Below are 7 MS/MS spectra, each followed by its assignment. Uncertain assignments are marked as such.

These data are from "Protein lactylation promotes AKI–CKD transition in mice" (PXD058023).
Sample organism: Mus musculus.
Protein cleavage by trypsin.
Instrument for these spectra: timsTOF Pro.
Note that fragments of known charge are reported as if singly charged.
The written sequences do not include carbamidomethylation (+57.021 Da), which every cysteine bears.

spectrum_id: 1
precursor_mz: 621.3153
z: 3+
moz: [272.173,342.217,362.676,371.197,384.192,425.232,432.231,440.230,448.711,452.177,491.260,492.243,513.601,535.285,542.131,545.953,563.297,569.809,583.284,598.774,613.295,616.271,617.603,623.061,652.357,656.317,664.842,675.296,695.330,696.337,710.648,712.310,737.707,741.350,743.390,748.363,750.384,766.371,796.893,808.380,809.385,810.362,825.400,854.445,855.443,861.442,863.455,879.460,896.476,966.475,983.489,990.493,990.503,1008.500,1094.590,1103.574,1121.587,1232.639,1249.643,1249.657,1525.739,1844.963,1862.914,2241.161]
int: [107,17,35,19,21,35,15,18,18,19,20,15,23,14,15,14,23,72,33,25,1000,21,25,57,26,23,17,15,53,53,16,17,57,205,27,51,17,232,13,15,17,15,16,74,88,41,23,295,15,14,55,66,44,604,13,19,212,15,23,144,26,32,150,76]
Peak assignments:
- y2, 272.17
- y5, 613.30
- y6, 741.35
- y7, 854.45
- y8, 983.49
- y8++, 492.24
- b5, 695.33
- b6, 766.37
- b7, 879.46
- b7++, 440.23
- b8, 1008.50
- b9, 1121.59
- b10, 1249.64
- b6-H2O, 748.36
- b7-H2O, 861.44
- b8-H2O, 990.49
- b9-H2O, 1103.57
- b10-NH3, 1232.64
- b11-H2O++, 664.84
Possible identities: {"EHVDK[hydroxyisobutyryl]AIELQPEDPR": "90%"}
Calculated monoisotopic mass: 1860.9218 Da
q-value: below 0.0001
Organism: Mus musculus
Observed mass: 1860.924 Da

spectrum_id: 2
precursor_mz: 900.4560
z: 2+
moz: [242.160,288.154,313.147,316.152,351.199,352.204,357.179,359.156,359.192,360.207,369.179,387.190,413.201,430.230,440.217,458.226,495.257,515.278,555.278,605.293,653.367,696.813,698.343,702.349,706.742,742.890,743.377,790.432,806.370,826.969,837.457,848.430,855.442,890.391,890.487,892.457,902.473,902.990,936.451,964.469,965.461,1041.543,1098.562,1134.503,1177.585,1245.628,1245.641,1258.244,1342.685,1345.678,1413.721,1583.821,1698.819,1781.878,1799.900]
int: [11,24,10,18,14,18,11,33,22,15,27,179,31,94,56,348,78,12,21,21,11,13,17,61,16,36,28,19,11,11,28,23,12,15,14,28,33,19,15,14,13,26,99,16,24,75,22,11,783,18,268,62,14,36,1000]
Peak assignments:
- y3, 351.20
- y5, 495.26
- y7, 837.46
- y9, 1041.54
- y10, 1098.56
- y11, 1245.63
- y12, 1342.69
- y13, 1413.72
- y14++, 742.89
- y15, 1583.82
- b3, 316.15
- b4, 387.19
- b5, 458.23
- b6, 555.28
- b7, 702.35
- b11, 1177.59
- b4-H2O, 369.18
- b5-H2O, 440.22
- a3, 288.15
- a4, 359.19
- a5, 430.23
- precursor, 1799.90
- internal DVAA, 357.18
Possible identities: {"TDVAAPFGGFK[hydroxyisobutyryl]QSGFGK": "90%"}
Calculated monoisotopic mass: 1798.8890 Da
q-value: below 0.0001
Organism: Mus musculus
Observed mass: 1798.897 Da

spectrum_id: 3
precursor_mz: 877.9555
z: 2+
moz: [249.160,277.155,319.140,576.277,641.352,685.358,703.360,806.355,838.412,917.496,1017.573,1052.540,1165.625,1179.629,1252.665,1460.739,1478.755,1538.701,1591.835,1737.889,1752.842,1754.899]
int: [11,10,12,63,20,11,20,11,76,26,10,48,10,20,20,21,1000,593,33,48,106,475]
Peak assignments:
- y2, 319.14
- y5, 576.28
- y7, 838.41
- y8, 1052.54
- y9, 1165.63
- y10, 1252.67
- y12, 1478.76
- y13, 1591.84
- b2, 277.16
- b6, 703.36
- b7, 917.50
- b9, 1179.63
- y12-H2O, 1460.74
- b6-H2O, 685.36
- a2, 249.16
- precursor, 1754.90
- internal PESLK[hydroxyisobutyryl], 641.35
Possible identities: {"YLPESLK[hydroxyisobutyryl]VYGTVYH": "90%"}
Calculated monoisotopic mass: 1753.8927 Da
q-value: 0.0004
Organism: Mus musculus
Observed mass: 1753.896 Da

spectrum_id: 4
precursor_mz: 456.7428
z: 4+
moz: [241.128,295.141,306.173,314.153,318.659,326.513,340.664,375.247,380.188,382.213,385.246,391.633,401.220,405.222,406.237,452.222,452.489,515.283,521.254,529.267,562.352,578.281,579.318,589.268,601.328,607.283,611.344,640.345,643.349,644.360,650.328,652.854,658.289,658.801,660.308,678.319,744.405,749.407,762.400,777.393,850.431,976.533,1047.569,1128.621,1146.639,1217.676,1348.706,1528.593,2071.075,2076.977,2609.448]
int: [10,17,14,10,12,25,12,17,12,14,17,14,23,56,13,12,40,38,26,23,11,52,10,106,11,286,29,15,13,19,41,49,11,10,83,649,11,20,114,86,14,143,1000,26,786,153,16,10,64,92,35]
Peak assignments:
- y4, 578.28
- y6, 762.40
- y7, 976.53
- y8, 1047.57
- y9, 1146.64
- y10, 1217.68
- y11++, 652.85
- b3, 405.22
- b5, 607.28
- b6, 678.32
- b7, 777.39
- y8-H2O++, 515.28
- y9-H2O, 1128.62
- b2-NH3, 241.13
- b5-H2O, 589.27
- b5-H2O++, 295.14
- b6-H2O, 660.31
- b7-H2O++, 380.19
- a6, 650.33
- precursor-NH3++++, 452.49
- internal VAK[hydroxyisobutyryl], 385.25
Possible identities: {"RTFDSAVAK[hydroxyisobutyryl]ALEHHR": "90%"}
Calculated monoisotopic mass: 1822.9438 Da
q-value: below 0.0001
Organism: Mus musculus
Observed mass: 1822.942 Da

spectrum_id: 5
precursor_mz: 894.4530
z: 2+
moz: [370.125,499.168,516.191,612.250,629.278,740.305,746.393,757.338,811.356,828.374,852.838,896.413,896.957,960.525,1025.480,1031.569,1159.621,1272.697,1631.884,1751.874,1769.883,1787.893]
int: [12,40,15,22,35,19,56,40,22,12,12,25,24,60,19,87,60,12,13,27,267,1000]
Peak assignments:
- y6, 746.39
- y7, 960.53
- y8, 1031.57
- y9, 1159.62
- y10, 1272.70
- b4, 516.19
- b5, 629.28
- b6, 757.34
- b7, 828.37
- b3-NH3, 370.13
- b4-NH3, 499.17
- b5-NH3, 612.25
- b6-NH3, 740.31
- b8-NH3, 1025.48
- precursor, 1787.89
Possible identities: {"QEEELQAK[hydroxyisobutyryl]DEELLK": "40%", "something else": "60%"}
Observed mass: 1786.891 Da

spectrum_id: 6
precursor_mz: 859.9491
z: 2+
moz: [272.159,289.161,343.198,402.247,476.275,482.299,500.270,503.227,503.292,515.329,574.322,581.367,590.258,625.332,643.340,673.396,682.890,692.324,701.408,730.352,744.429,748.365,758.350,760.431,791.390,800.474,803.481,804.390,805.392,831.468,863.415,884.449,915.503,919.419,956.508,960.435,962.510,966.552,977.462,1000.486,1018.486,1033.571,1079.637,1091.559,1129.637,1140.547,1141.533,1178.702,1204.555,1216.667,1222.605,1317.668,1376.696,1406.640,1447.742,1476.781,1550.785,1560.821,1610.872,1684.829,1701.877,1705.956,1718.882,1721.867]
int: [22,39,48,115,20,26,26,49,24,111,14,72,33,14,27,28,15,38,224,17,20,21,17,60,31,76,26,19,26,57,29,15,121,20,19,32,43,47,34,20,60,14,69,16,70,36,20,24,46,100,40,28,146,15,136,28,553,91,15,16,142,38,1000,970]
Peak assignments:
- y2, 289.16
- y3, 402.25
- y4, 515.33
- y5, 701.41
- y6, 800.47
- y7, 915.50
- y8, 1129.64
- y9, 1216.67
- y10, 1376.70
- y11, 1447.74
- y12, 1560.82
- b3, 272.16
- b4, 343.20
- b5, 503.23
- b6, 590.26
- b7, 804.39
- b8, 919.42
- b9, 1018.49
- b10, 1204.56
- b9-H2O, 1000.49
- precursor, 1718.88
Possible identities: {"SALACSK[hydroxyisobutyryl]DVWILNR": "90%"}
Calculated monoisotopic mass: 1717.8821 Da
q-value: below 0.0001
Organism: Mus musculus
Observed mass: 1717.884 Da

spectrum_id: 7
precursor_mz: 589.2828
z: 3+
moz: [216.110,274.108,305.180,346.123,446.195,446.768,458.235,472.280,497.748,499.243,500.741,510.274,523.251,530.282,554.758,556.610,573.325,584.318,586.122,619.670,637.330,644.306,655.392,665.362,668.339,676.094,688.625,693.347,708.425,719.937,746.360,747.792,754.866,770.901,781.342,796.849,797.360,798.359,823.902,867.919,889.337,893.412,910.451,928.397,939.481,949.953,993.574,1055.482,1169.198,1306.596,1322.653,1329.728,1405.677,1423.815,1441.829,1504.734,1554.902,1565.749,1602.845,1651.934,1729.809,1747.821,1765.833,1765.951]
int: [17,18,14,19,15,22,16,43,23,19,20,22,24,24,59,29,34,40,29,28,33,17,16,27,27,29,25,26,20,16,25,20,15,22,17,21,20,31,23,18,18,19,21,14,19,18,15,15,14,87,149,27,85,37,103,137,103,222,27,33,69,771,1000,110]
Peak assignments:
- y4, 530.28
- y5, 693.35
- y9++, 554.76
- y10, 1322.65
- y11++, 754.87
- y12, 1565.75
- y11-NH3++, 746.36
- b9-H2O, 1055.48
- precursor, 1765.83
Possible identities: {"EAGWK[hydroxyisobutyryl]DGDKYFHAR": "35%", "something else": "65%"}
Observed mass: 1764.827 Da